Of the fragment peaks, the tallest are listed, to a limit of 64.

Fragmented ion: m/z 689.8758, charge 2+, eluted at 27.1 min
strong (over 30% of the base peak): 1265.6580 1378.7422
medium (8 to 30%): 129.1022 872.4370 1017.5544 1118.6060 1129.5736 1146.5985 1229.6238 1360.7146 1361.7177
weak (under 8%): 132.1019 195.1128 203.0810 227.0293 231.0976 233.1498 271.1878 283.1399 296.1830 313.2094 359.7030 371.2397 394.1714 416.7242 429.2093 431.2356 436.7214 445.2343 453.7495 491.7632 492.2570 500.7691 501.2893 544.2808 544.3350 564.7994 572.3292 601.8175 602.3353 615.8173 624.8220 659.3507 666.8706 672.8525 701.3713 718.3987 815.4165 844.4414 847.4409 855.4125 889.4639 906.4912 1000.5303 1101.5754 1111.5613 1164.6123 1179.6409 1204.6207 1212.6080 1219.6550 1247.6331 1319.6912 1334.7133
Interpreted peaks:
  132.1019 y1
  233.1498 y2
  296.1830 b2-NH3
  313.2094 b2
  359.7030 b5²⁺
  416.7242 b6²⁺
  429.2093 int. ENGK
  436.7214 b7-NH3²⁺
  445.2343 b7²⁺
  500.7691 b8-NH3²⁺
  564.7994 b9-H2O²⁺
  572.3292 b4-NH3
  615.8173 b10-NH3²⁺
  701.3713 b5-NH3
  718.3987 b5
  815.4165 b6-NH3
  872.4370 b7-NH3
  889.4639 b7
  1000.5303 b8-NH3
  1017.5544 b8
  1118.6060 a9
  1129.5736 b9-NH3
  1146.5985 b9
  1204.6207 y10-H2O
  1378.7422 parent
Best match: RRYLENGKETL
Est. probability: 0.99
Modifications: none; Mass error: +0.4 ppm; Share of listed intensity explained: 56%; Observed mass: 1377.737 Da; Stretches of unproven order: Y3-E5

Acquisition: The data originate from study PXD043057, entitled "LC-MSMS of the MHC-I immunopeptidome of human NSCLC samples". The origin of the sample is Homo sapiens. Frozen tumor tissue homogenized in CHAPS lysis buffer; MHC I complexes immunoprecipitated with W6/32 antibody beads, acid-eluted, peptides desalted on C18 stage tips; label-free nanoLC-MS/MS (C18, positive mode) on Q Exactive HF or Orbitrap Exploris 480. Recorded for this sample: material: lung tumor tissue; clinical group: non-small cell lung carcinoma; extract: MHC class I immunoprecipitation (W6/32), eluted peptides. Undigested sample; no protease applied.